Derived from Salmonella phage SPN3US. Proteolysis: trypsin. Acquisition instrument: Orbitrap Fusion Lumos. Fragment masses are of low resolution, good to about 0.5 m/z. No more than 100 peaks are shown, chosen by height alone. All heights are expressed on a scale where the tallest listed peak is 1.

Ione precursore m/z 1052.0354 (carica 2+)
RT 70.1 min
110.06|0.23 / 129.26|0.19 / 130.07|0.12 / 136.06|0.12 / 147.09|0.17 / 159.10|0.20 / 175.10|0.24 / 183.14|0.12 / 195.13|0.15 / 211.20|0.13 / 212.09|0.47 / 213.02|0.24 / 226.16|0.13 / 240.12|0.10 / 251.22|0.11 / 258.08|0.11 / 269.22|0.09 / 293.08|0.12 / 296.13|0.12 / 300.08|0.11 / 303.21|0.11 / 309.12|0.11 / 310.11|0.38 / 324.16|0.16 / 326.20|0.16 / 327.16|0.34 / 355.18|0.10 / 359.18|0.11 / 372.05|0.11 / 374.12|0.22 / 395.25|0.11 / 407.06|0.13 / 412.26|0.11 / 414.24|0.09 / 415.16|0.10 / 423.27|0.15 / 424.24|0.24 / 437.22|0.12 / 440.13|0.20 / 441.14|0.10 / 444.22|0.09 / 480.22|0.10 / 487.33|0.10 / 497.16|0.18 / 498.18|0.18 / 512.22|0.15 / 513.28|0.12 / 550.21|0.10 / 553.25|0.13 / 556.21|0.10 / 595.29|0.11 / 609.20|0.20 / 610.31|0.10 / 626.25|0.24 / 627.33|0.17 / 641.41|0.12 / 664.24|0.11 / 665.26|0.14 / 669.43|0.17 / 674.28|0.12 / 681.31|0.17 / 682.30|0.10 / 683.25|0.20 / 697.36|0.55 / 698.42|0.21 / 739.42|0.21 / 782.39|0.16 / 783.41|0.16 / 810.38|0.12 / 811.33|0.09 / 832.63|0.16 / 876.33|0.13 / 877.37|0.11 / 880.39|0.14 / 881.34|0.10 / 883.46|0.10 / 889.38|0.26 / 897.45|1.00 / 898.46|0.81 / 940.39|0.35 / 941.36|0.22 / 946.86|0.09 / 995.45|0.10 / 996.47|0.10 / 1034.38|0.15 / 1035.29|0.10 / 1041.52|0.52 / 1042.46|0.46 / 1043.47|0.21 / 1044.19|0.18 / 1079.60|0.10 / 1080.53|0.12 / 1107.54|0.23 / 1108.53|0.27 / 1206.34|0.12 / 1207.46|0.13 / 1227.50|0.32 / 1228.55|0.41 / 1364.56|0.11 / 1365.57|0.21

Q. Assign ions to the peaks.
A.
697.36: y6
1041.52: y10
212.09: b2
310.11: b3-NH3
940.39: y9
327.16: b3
1227.50: y11
175.10: y1
626.25: b6
110.06: immonium H
941.36: y9 isotope
374.12: y3
698.42: y6 isotope
739.42: b7 or y13 2+
440.13: b4
159.10: immonium W
609.20: b6-NH3
497.16: b5
832.63: y15 2+
195.13: b2-NH3
876.33: b8
303.21: y2
412.26: a4
309.12: b3-H2O
1364.56: y12
487.33: y4
883.46: y8
480.22: b5-NH3
610.31: b6-NH3 isotope

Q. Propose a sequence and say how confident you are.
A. NPDIGEIHWTGGEPLLAQR
Probability correct: 0.99
Other possibilities: n/a

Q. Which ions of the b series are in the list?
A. b2, b3, b4, b5, b6 and b8.